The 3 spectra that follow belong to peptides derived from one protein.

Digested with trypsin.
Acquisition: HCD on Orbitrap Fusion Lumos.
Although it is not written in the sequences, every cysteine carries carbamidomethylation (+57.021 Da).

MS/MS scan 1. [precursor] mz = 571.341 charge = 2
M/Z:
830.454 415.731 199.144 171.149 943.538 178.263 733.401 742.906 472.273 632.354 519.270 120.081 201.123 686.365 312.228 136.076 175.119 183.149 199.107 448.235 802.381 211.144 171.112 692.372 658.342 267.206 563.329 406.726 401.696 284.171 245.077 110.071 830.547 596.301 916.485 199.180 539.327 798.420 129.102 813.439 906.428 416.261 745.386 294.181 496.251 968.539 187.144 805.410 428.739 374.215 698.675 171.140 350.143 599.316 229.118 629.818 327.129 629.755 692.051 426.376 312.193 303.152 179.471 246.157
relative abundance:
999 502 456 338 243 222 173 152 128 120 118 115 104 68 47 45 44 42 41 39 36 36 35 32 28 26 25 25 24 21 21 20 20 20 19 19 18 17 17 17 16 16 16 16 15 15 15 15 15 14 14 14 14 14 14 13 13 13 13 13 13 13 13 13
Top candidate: VVLPTLACLR
Confidence: firm, 99%
Ions assigned: y_7 830.454 | y_7(2+) 415.731 | b_2 199.144 | a_2 171.149 | y_8 943.538 | y_6 733.401 | y_8(2+) 472.273 | y_5 632.354 | y_4 519.270 | b_3 312.228 | y_1 175.119 | internal LP-CO 183.149 | internal PT 199.107 | y_3 448.235 | internal LP 211.144 | internal PT-CO 171.112 | y_7-H2O(2+) 406.726 | internal LPT-H2O 294.181 | internal LPT 312.193
Another precursor seems to contribute: VPVGDQPPDIEFQIR, charge 3, m/z 570.63; its peaks: y_3 416.261 | y_4 563.329 | b_6 596.301 | y_5 692.372

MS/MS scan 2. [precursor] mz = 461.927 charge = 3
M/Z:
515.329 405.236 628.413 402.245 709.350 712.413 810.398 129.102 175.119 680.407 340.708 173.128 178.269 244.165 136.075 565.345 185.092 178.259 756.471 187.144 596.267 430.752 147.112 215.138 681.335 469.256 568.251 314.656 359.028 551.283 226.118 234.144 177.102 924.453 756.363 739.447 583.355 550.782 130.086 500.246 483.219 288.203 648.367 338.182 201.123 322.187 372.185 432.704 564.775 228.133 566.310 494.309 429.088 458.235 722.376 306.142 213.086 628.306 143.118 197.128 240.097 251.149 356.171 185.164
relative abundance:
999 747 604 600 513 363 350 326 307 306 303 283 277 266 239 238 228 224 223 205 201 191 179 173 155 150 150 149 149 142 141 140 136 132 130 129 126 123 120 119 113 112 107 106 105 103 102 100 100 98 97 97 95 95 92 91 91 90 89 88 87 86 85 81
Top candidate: DKQQQQLLNLR
Confidence: firm, 99%
Ions assigned: y_4 515.329 | y_5 628.413 | y_3 402.245 | y_1 175.119 | y_6 756.471 | b_5(2+) 314.656 | b_2-H2O 226.118 | b_6 756.363 | y_6-NH3 739.447 | b_4 500.246 | b_4-NH3 483.219 | y_2 288.203 | b_3 372.185 | b_5-NH3(2+) 306.142 | b_5 628.306
Another precursor seems to contribute: DPFAHLPK, charge 2, m/z 462.75; its peaks: y_1 147.112 | b_2 213.086 | y_2 244.165 | y_4 494.309 | y_5 565.345 | b_5 568.251 | b_6 681.335 | y_6 712.413

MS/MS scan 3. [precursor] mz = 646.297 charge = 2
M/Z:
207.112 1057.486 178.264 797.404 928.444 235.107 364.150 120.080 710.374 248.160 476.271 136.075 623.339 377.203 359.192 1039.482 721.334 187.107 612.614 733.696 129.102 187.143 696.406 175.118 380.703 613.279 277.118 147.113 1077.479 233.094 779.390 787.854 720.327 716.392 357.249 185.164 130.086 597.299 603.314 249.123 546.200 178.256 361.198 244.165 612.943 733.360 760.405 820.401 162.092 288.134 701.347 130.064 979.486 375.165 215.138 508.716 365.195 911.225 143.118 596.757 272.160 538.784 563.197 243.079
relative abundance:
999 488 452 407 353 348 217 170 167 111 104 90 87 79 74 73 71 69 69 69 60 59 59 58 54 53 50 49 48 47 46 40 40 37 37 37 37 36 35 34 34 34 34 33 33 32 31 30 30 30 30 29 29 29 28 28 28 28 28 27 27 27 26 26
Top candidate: SFEMSSFVETK
Confidence: firm, 99%
Ions assigned: a_2 207.112 | y_9 1057.486 | y_7 797.404 | y_8 928.444 | b_2 235.107 | b_3 364.150 | imm(F) 120.080 | y_6 710.374 | y_2 248.160 | y_4 476.271 | y_5 623.339 | y_3 377.203 | y_3-H2O 359.192 | y_9-H2O 1039.482 | y_1-H2O 129.102 | internal FE 277.118 | y_1 147.113 | y_7-H2O 779.390 | y_1-NH3 130.086 | internal FE-CO 249.123

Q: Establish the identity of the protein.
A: 1-phosphatidylinositol 4,5-bisphosphate phosphodiesterase (PLCB1, A0A096NVH5, Papio anubis).

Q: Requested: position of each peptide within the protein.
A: SFEMSSFVETK (564-574), VVLPTLACLR (737-746), DKQQQQLLNLR (1010-1020).

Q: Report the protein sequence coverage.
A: They cover 32 of 1216 residues (3%).